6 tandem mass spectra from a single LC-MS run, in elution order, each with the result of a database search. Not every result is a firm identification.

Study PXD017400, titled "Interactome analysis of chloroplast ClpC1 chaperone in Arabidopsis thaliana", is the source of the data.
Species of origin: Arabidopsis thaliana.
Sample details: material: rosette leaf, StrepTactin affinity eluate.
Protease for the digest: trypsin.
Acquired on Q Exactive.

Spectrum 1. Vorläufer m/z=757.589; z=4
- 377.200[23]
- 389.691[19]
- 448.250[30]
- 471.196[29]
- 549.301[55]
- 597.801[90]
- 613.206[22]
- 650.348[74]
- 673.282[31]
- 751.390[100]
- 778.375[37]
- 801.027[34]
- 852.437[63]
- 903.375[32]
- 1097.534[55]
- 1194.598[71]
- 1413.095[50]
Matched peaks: y_4 (448.25), y_5 +T (549.30), y_6 +T (650.35), y_7 +T (751.39), y_8 +T (852.44), y_11 +GST (1097.53), y_12 +P (1194.60), y_12^2 (597.80), b_4 (471.20), b_6 +MA (673.28), b_8 +TE (903.38)
Plausible peptides:
1. (+27.99)-HTFGMATEEEDKEHYPGSTTTTTATTR (prob. 0.35)

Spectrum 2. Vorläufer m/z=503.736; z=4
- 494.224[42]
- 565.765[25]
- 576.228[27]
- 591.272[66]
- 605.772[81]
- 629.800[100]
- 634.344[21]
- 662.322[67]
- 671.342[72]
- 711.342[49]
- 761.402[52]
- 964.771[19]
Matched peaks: no ion series assigned
Plausible peptides: unidentified

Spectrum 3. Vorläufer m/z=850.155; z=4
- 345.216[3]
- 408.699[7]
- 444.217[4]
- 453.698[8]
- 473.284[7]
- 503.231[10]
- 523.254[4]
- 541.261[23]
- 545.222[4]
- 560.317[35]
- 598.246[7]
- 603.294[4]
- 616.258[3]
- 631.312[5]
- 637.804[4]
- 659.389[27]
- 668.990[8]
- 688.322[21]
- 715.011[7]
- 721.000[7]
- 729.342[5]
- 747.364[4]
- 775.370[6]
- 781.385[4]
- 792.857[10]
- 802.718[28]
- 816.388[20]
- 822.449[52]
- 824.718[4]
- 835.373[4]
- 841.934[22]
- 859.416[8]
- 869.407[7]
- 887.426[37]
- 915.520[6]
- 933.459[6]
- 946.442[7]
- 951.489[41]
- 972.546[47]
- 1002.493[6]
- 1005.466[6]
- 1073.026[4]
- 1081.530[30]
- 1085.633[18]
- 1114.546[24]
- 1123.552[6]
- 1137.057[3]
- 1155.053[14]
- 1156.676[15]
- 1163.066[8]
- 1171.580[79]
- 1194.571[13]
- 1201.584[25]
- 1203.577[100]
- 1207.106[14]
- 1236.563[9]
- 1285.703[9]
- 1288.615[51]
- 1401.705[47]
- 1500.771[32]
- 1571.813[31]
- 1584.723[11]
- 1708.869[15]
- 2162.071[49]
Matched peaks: y_4 (473.28), y_5 +S (560.32), y_6 +V (659.39), y_7 +Y (822.45), y_8 +E (951.49), y_9 +Y (1114.55), y_10 +S (1201.58), y_11 +S (1288.62), y_12 +L (1401.71), y_13 +V (1500.77), y_14 +A (1571.81), y_15 +H (1708.87), y_18^2 +GTH (1002.49), y_20 +GT (2162.07), y_20^2 (1081.53), y_21^2 +M(+15.99) (1155.05), y_22^2 +P (1203.58), y_22^3 (802.72), b_23^3 (816.39), y_20-NH3^2 (1073.03), y_22-CH4SO^2 (1171.58), y_22-H2O^2 (1194.57)
Plausible peptides:
1. GMVD(+57.02)SVFQAPM(+15.99)GTGTHHAVLSSYEYVSQGLR (prob. 0.30)
2. (+57.02)-GMVDSVFQAPM(+15.99)GTGTHHAVLSSYEYVSQGLR (prob. 0.15)
3. GM(+57.02)VDSVFQAPM(+15.99)GTGTHHAVLSSYEYVSQGLR (prob. 0.05)

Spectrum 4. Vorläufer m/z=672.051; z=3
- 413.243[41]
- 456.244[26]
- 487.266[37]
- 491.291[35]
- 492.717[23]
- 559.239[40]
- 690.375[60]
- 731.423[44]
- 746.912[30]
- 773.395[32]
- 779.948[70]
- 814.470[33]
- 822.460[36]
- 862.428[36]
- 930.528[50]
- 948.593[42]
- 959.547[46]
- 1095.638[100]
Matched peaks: y_8 (948.59), y_9 +F (1095.64), y_12^2 +HTK (731.42), y_13^2 +P (779.95), y_16^2 +SIT (930.53), b_5 (456.24), b_13^2 (690.38), b_14^2 +I (746.91), b_8-H2O (773.40)
Plausible peptides:
1. PGSITPHTKFEAIIYVLK (prob. 0.90)

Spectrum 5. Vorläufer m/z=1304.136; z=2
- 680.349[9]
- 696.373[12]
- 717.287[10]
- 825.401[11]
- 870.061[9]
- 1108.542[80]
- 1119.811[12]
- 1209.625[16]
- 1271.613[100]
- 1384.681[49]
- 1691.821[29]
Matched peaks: y_6 (696.37), y_7 +E (825.40), y_9 +PW (1108.54), y_10 +Y (1271.61), y_11 +I (1384.68)
Plausible peptides:
1. VSFFDIDDNGIIYPWETYSGLR (prob. 0.60)

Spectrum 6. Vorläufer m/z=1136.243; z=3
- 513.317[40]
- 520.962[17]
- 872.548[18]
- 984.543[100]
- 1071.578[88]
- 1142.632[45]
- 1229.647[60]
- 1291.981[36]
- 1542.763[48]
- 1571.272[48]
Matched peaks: y_4 (513.32), y_9 (984.54), y_10 +S (1071.58), y_11 +A (1142.63), y_12 +S (1229.65)
Plausible peptides:
1. QASFSDPFVLQLAESLEDSLSASPSSSLPLQR (prob. 0.60)